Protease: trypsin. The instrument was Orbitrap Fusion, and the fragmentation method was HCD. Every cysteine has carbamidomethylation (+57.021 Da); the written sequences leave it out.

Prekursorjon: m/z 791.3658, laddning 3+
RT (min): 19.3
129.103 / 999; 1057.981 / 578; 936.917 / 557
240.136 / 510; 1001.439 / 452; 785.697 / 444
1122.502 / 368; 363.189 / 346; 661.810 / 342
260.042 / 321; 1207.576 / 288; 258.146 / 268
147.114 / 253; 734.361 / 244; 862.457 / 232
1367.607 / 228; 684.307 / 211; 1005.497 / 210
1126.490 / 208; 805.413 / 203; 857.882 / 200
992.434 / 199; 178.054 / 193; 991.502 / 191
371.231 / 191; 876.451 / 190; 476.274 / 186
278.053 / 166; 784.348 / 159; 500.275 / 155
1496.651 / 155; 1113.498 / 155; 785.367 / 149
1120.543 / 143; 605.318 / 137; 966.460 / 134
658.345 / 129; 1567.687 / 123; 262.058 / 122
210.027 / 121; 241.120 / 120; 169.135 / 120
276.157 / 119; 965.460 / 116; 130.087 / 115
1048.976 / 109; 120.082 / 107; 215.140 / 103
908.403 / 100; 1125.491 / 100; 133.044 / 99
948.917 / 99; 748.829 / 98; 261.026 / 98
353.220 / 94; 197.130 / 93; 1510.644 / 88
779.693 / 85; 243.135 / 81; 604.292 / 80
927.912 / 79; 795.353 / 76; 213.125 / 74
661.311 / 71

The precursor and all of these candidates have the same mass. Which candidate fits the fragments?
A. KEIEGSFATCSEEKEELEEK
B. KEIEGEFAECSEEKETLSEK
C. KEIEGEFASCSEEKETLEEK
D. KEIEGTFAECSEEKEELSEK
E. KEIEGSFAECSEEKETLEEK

Selected: D, KEIEGTFAECSEEKEELSEK. b and y ions matched in the spectrum: 14 for A, 15 for B, 17 for C, 34 for D and 18 for E.

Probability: 0.99
Labelled peaks: 147.114 is y1 | 276.157 is y2 | 363.189 is y3 | 476.274 is y4 | 605.318 is y5 | 734.361 is y6 | 862.457 is y7 | 991.502 is y8 | 1120.543 is y9 | 1207.576 is y10 | 604.292 is y10²⁺ | 1367.607 is y11 | 684.307 is y11²⁺ | 1496.651 is y12 | 748.829 is y12²⁺ | 1567.687 is y13 | 784.348 is y13²⁺ | 857.882 is y14²⁺ | 908.403 is y15²⁺ | 936.917 is y16²⁺ | 1001.439 is y17²⁺ | 1057.981 is y18²⁺ | 1122.502 is y19²⁺ | 258.146 is b2 | 371.231 is b3 | 500.275 is b4 | 658.345 is b6 | 805.413 is b7 | 876.451 is b8 | 1005.497 is b9 | 1510.644 is b13 | 948.917 is b16²⁺ | 1048.976 is b18²⁺ | 1113.498 is b19²⁺ | 129.103 is y1-H2O | 130.087 is y1-NH3 | 927.912 is y16-H2O²⁺ | 992.434 is y17-H2O²⁺ | 240.136 is b2-H2O | 241.120 is b2-NH3 | 353.220 is b3-H2O | 785.367 is parent-H2O³⁺ | 785.697 is parent-NH3³⁺ | 215.140 is int EI-CO | 243.135 is int EI | 120.082 is immonium F | 133.044 is immonium C(cam)